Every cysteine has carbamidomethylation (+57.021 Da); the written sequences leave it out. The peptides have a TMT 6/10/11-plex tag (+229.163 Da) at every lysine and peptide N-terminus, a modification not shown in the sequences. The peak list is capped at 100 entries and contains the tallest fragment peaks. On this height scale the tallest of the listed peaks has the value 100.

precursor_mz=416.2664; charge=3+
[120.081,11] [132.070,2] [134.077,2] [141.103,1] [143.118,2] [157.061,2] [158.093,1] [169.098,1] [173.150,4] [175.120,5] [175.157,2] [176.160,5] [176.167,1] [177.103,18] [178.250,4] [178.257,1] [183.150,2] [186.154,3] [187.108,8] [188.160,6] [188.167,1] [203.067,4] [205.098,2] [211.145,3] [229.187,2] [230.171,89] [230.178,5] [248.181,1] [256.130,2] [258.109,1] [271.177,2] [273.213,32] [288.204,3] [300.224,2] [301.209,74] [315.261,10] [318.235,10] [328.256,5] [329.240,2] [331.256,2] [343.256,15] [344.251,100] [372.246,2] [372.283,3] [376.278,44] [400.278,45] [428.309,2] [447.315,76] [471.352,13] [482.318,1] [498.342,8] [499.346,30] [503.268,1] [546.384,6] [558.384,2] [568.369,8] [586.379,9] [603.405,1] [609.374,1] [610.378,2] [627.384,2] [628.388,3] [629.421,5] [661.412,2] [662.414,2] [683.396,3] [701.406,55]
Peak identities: VS-18 internal 169.10, VS internal 187.11, SD internal 203.07, intact tag 230.17, a1 315.26, b1 343.26, a2 372.28, y1 376.28, b2 400.28, y2 447.32, a3 471.35, b3 499.35, y3 546.38, a4 558.38, b4-18 568.37, b4 586.38, y4 661.41, b5-18 683.40, b5 701.41
Assignment: LGVSDVAK - 99%
Molecular formula: C50[13C]8H101N11[15N]2O16 | Calculated monoisotopic mass: 1245.7698 Da | Mass error: +6.0 ppm | Explained intensity: 55% | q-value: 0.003 | Protein's organism: Desulfitobacterium hafniense | Measured neutral mass: 1245.777 Da

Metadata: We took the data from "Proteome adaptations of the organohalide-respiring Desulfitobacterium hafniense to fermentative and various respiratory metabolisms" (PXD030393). Sample from Desulfitobacterium hafniense DCB-2. Enzyme used for proteolysis: trypsin. Spectra were recorded on Orbitrap Fusion Lumos using HCD fragmentation.